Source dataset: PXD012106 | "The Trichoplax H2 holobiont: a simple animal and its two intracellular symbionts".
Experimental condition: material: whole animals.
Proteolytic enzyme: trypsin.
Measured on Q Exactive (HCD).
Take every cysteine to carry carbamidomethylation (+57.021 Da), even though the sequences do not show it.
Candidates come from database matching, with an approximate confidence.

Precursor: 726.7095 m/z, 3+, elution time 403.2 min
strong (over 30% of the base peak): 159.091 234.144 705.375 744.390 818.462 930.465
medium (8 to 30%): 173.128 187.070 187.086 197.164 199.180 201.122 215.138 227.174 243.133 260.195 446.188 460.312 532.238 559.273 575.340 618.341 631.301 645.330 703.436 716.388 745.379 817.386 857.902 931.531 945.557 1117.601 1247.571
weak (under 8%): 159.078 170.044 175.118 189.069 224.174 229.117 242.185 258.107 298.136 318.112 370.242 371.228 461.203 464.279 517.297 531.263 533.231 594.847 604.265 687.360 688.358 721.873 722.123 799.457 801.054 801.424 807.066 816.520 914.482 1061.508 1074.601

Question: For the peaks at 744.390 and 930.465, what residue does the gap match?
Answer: That is a gap of 186.075, so it matches tryptophan (W) (residue mass 186.079).

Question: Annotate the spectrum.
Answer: 260.195 (y2 +IK) | 517.297 (y4 +EQ) | 618.341 (y5 +T) | 705.375 (y6 +S) | 818.462 (y7 +L) | 931.531 (y8 +I) | 1117.601 (y10 +GE) | 645.330 (b6) | 744.390 (b7 +V) | 930.465 (b8 +W) | 1061.508 (b9 +M) | 1247.571 (b11 +GE) | 242.185 (y2-H2O) | 370.242 (y3-H2O) | 371.228 (y3-NH3) | 687.360 (y6-H2O) | 688.358 (y6-NH3) | 801.424 (y7-NH3) | 173.128 (LS-CO internal) | 187.070 (GE internal) | 189.069 (MG internal) | 199.180 (IL-CO internal) | 201.122 (LS internal) | 215.138 (EI-CO internal) | 227.174 (IL internal) | 243.133 (EI internal) | 258.107 (EQ internal) | 298.136 (PAE internal) | 318.112 (MGE internal) | 446.188 (STEQ internal) | 461.203 (PAEY internal) | 532.238 (PAEYA internal) | 631.301 (PAEYAV internal) | 159.091 (imm. W)

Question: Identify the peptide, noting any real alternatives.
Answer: LPAEYAVWMGEILSTEQIK
How sure: firm, 99%

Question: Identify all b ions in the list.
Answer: b6, b7, b8, b9 and b11.

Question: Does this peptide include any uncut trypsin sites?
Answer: None were missed.

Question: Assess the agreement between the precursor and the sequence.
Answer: theoretical_mz=726.7099; error=-0.5 ppm.